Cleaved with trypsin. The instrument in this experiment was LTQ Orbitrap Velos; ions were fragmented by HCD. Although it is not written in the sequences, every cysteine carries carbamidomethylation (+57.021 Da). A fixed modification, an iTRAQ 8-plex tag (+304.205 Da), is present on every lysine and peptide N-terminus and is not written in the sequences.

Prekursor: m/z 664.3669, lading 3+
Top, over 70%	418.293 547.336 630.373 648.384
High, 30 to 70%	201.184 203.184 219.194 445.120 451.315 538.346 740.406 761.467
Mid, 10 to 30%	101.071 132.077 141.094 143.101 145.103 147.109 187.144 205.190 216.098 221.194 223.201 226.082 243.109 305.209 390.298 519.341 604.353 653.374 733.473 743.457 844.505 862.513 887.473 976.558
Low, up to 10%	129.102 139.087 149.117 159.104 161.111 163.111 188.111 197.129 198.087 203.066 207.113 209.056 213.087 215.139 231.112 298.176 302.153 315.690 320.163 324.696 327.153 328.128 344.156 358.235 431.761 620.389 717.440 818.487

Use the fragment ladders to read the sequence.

The neutral mass calculated from the precursor m/z 664.3669 and charge 3+ is 1990.079 Da.

In the y series, reading runs from the C-terminus and begins at water plus a proton (19.018):
y1 451.315: +432.297 = K(+304.21)
y2 538.346: +87.031 = S
y3 653.374: +115.028 = D
y4 740.406: +87.032 = S
y5 887.473: +147.067 = F
The gap from the last y ion to the whole peptide (MH+) is 1103.61, which corresponds to an unresolved gap

b ladder (N-terminus first), start = proton (1.007):
b1 418.293: +417.286 = L/I with the terminal +304.21
b2 547.336: +129.043 = E
b3 648.384: +101.048 = T
b4 761.467: +113.083 = L/I
b5 862.513: +101.046 = T
b6 976.558: +114.045 = N

From b 976.558, y 887.473 and the neutral mass: 128.06 = Q

The peptide that matches is LETLTNQFSDSK, with a calculated mass of 1990.083 Da. Caveat: nothing in these steps tells L from I.

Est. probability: 0.99
Peak assignments: {"b3": 648.384, "b2": 547.336, "b1": 418.293, "b3-H2O": 630.373, "y2": 538.346, "b4": 761.467, "y4": 740.406, "y1": 451.315, "b5-H2O": 844.505, "whole tag": 305.209, "y3": 653.374, "internal TN": 216.098, "b4-H2O": 743.457, "a1": 390.298, "a2": 519.341, "a4": 733.473, "b5": 862.513, "imm(Q)": 101.071, "internal NQ": 243.109, "internal TL-CO": 187.144, "b6": 976.558, "y5": 887.473, "a3": 620.389, "internal TL": 215.139, "internal SD": 203.066, "internal TN-H2O": 198.087, "internal TNQ": 344.156, "internal TL-H2O": 197.129}